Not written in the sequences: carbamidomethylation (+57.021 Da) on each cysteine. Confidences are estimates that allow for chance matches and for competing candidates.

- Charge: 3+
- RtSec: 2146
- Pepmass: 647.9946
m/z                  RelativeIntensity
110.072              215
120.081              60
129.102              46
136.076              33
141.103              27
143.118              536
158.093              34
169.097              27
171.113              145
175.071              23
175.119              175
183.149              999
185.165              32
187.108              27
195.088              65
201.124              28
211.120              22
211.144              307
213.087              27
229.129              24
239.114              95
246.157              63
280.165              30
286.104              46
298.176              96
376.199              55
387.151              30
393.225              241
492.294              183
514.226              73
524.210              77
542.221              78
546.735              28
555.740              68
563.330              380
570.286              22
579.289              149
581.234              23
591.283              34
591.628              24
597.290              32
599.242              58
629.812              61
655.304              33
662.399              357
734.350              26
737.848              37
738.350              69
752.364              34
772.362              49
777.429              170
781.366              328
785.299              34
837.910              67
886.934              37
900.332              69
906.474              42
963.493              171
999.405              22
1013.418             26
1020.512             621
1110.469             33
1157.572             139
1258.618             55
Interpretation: AVPLSSETHGGEDVAVFAR
Confidence: secure
Modifications: none | Formula: C84H132N24O29 | Calculated mass: 1940.9592 Da | Error: +1.4 ppm | Share of listed intensity explained: 84% | Cleavages seen: 16 of 18
Peak labels:
110.072: imm(H)
120.081: imm(F)
143.118: a2
158.093: y1-NH3
171.113: b2
175.071: int(SS)
175.119: y1
183.149: int(PL-CO)
195.088: int(HG)
201.124: int(LS)
211.120: int(TH-CO)
211.144: int(PL)
229.129: y2-NH3
239.114: int(TH)
246.157: y2
280.165: int(PLS-H2O)
298.176: int(PLS)
376.199: y3-NH3
393.225: y3
492.294: y4
563.330: y5
570.286: y11-H2O^2
579.289: y11^2
629.812: y12^2
662.399: y6
737.848: y14^2
772.362: y15-H2O^2
777.429: y7
781.366: y15^2
837.910: y16^2
906.474: y8
963.493: y9
1020.512: y10
1157.572: y11
1258.618: y12

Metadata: Biological source: Homo sapiens. The experiment used HCD for fragmentation.